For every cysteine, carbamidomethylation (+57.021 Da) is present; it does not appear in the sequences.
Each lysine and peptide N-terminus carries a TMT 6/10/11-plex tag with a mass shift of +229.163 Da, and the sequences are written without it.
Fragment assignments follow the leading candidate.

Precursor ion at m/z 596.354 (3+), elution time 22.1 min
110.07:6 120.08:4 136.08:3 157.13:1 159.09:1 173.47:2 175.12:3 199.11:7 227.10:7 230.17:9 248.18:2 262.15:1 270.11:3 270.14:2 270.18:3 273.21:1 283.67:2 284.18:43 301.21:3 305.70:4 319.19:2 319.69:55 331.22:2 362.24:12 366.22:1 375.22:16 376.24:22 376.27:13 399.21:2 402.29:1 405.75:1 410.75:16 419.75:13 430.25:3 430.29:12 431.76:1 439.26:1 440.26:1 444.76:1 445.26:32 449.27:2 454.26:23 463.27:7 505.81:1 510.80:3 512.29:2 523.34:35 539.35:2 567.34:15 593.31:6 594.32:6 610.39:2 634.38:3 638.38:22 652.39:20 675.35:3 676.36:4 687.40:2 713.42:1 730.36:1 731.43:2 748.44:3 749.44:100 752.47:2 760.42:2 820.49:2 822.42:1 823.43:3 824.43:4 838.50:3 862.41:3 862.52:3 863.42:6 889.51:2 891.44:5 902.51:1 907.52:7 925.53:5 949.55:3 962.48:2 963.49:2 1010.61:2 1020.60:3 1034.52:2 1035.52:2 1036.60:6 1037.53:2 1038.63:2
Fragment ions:
- 376.27: y1
- 523.34: y2
- 652.39: y3
- 749.44: y4
- 375.22: y4++
- 862.52: y5
- 431.76: y5++
- 949.55: y6
- 331.22: b1
- 430.29: b2
- 567.34: b3
- 284.18: b3++
- 638.38: b4
- 319.69: b4++
- 376.24: b5++
- 838.50: b6
- 419.75: b6++
- 925.53: b7
- 463.27: b7++
- 634.38: y3-H2O
- 731.43: y4-H2O
- 366.22: y4-H2O++
- 820.49: b6-H2O
- 410.75: b6-H2O++
- 907.52: b7-H2O
- 454.26: b7-H2O++
- 1020.60: b8-H2O
- 510.80: b8-H2O++
- 402.29: a2
- 539.35: a3
- 610.39: a4
- 199.11: internal-PE-CO
- 227.10: internal-PE
- 110.07: imm. H
- 120.08: imm. F
- 230.17: intact tag
Assignment: TVHAISSLPEFK [0.99]
PTMs: only the fixed ones
Theoretical neutral mass: 1786.0395 Da
Bonds covered: 11 of 11
Residues whose order the peaks leave open: none

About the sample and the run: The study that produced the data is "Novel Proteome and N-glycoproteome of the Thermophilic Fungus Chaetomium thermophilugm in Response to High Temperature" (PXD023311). The origin of the sample is Thermochaetoides thermophila. Sample details: strain: CGMCC 3.17990; material: mycelium; medium: CCM medium; time: 3 days growth; temperature: 30, 50 and 55 °C mixed in one TMT set; fraction: 14. Digested with trypsin. Which instrument and fragmentation? Q Exactive Plus and HCD.